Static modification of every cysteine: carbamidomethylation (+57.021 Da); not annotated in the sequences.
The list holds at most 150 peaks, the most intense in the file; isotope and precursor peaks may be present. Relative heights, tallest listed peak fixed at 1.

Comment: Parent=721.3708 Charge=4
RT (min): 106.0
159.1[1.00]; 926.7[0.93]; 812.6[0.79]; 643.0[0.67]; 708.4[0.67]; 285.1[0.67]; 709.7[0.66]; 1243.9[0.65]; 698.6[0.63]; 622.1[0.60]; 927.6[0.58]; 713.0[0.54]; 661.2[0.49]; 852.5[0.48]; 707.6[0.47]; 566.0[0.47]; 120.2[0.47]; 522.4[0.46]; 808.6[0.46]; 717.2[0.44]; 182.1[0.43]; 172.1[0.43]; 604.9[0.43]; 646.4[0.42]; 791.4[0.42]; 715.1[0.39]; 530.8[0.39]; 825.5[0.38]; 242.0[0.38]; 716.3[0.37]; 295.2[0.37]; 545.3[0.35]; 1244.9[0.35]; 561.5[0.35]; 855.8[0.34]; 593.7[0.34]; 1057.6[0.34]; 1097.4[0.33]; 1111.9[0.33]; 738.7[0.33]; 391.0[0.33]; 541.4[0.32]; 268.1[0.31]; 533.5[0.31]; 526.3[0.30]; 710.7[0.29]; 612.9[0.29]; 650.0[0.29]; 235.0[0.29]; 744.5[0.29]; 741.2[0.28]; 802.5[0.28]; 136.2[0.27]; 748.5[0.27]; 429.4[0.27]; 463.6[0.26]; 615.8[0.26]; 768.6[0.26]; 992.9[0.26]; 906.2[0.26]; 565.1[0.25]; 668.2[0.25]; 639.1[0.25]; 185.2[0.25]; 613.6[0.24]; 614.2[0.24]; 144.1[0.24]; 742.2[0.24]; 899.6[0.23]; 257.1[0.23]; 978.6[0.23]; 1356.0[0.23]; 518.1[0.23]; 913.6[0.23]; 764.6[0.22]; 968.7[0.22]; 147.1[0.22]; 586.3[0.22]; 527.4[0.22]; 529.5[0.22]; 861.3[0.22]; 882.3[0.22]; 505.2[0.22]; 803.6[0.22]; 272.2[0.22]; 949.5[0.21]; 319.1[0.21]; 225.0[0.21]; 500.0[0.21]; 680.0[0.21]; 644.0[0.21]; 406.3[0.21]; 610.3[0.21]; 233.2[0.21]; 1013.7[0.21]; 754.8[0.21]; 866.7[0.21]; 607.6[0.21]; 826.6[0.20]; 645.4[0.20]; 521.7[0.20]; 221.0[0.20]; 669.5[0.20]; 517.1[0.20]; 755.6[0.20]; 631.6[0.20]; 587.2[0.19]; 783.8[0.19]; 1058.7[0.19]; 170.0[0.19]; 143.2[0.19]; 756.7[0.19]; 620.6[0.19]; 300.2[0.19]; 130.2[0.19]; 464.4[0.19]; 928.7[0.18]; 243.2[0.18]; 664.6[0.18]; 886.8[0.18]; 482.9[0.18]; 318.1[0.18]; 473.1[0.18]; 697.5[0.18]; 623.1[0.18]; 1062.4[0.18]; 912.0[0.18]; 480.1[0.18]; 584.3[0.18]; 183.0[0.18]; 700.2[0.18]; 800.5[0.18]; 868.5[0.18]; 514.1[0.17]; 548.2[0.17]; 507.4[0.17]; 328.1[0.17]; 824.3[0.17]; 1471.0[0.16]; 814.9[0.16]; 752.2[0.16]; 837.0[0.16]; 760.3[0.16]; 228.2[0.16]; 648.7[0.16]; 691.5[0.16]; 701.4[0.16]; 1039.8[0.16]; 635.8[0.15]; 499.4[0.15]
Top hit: NGLMNELRDQIELIWMTGELHLEK [high]
Elemental formula: C126H204N34O39S2 | Mass error: +2.6 ppm | Intensity explained: 21% | Backbone bonds with an ion: 12 of 23 | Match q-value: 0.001 | From protein: Phosphoenolpyruvate carboxylase (ppc, A0A1S1P929) | Location: 176-199
Fragment ions: a(2) 144.1 | y(1) 147.1 | immonium W 159.1 | b(2) 172.1 | b(3) 285.1 | b(9)++ 522.4 | y(4) 526.3 | b(11)++ 643.0 | b(12)++ 707.6 | precursor-H2O++++ 717.2 | y(6) 768.6 | y(7) 825.5 | y(7) iso1 826.6 | b(15)++ 913.6 | y(8) 926.7 | y(8) iso1 927.6 | y(9) 1057.6 | y(9) iso1 1058.7 | y(10) 1243.9 | y(10) iso1 1244.9

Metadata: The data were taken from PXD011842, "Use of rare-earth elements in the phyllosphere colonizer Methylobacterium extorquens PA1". Sample species: Methylorubrum extorquens PA1. Experimental condition: strain: PA1; material: bacterial cells. Proteolysis was carried out with trypsin. Acquired on Orbitrap Fusion with HCD. The fragment scans are low resolution (about ±0.5 m/z).